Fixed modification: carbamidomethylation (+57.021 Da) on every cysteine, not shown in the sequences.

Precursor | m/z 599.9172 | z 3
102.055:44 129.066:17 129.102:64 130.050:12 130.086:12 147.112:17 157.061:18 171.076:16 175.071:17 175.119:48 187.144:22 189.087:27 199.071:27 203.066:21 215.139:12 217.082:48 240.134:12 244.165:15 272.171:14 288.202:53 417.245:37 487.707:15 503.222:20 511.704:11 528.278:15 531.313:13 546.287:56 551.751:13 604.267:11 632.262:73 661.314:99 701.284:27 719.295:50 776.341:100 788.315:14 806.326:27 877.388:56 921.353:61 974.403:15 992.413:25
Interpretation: SDRGSESSDTDDEELR
Confidence: 99%
Modifications: none; Elemental formula: C67H108N22O36; Monoisotopic mass: 1796.7297 Da; Explained intensity: 79%; Cleavages seen: 12 of 15; Measured neutral mass: 1796.730 Da
Marked peaks: {"y1": 175.119, "y2": 288.202, "y3": 417.245, "y4": 546.287, "y5": 661.314, "y6": 776.341, "y7": 877.388, "y8": 992.413, "b2": 203.066, "b5": 503.222, "b6": 632.262, "b7": 719.295, "b8": 806.326, "b9": 921.353, "b10^2": 511.704, "y4-H2O": 528.278, "y8-H2O": 974.403, "y8-H2O^2": 487.707, "b7-H2O": 701.284, "b8-H2O": 788.315, "a2": 175.071, "a6": 604.267, "internal-SE-CO": 189.087, "internal-SE-H2O": 199.071, "internal-SE": 217.082, "Imm-E": 102.055}

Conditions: Species: Homo sapiens. The proteins were cleaved with trypsin. Fragmentation technique: HCD.